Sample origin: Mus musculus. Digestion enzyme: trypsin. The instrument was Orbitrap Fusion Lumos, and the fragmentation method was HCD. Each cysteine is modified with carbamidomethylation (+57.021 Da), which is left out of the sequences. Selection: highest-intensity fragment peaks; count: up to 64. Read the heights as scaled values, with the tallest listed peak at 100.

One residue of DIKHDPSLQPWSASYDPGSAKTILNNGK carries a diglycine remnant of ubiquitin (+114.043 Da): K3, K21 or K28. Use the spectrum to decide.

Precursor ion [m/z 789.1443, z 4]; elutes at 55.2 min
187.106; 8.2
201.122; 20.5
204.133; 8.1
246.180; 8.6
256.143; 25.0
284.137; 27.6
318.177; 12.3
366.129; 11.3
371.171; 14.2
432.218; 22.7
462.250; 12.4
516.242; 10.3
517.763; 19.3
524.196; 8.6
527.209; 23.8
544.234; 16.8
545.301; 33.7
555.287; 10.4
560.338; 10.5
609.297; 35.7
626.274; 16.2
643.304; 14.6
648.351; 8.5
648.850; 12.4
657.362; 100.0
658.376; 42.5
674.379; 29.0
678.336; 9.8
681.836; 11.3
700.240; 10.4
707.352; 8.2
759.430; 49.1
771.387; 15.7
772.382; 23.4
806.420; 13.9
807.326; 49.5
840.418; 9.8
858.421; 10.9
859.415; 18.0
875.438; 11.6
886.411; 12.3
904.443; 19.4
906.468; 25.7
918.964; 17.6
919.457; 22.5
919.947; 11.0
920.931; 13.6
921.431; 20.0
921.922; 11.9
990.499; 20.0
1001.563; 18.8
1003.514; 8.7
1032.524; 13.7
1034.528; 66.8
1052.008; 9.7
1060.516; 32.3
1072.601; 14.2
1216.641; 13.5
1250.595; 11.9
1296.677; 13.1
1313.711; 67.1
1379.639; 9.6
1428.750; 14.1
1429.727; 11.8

The evidence from y5 at 545.301, y6 at 658.376 and y7 at 759.430 fits K21 and not K28. y12^2 at 657.362, b9 at 1034.528 and y12 at 1313.711 can be explained by K21 but not by K3. It is on K21, making the peptide DIKHDPSLQPWSASYDPGSAK(gg)TILNNGK.

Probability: 0.99
Peak labels: 657.362 y12^2, 1313.711 y12, 1034.528 b9, 759.430 y7, 658.376 y6, 609.297 b5, 545.301 y5, 1060.516 y19^2, 284.137 internal-PW, 906.468 b8, 256.143 internal-PW-28, 432.218 y4, 201.122 a2, 921.431 b16^2+i, 517.763 b9^2, 1001.563 y8, 918.964 y17^2, 371.171 internal-PWS, 1072.601 y9, 1428.750 y13, 920.931 b16^2, 1216.641 y11, 1296.677 y12-17, 648.850 y12-17^2, 318.177 y3, 875.438 y16^2, 366.129 internal-SYD, 555.287 internal-PGSAK(gg), 1052.008 y19-17^2, 648.351 y12-18^2, 707.352 y19^3, 187.106 y2-17, 204.133 y2